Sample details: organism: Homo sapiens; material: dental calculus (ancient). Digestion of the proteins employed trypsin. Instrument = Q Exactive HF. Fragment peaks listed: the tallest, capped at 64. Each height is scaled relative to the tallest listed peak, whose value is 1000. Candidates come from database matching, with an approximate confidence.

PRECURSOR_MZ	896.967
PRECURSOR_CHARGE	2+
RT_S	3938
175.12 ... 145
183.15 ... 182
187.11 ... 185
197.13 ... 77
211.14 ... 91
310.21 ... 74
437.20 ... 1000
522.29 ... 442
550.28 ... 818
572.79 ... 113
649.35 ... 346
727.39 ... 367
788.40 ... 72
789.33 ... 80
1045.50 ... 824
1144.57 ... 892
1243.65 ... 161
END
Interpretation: [-17.0265]-QLDPLVVGAEHYEIAR
Certainty: 90%
Formula: C81H125N21O25
Matched intensity: 95%
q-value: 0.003
Measured neutral mass: 1791.919 Da
Order not shown by the fragments: Q1-D3, G8-E10, H11-A15
Labelled peaks: 175.12 y_1 | 788.40 y_6 | 1045.50 y_9 | 1144.57 y_10 | 572.79 y_10²⁺ | 1243.65 y_11 | 727.39 y_13²⁺ | 437.20 b_4 | 550.28 b_5 | 649.35 b_6 | 197.13 a_2 | 522.29 a_5 | 183.15 internal PL-CO | 211.14 internal PL | 310.21 internal PLV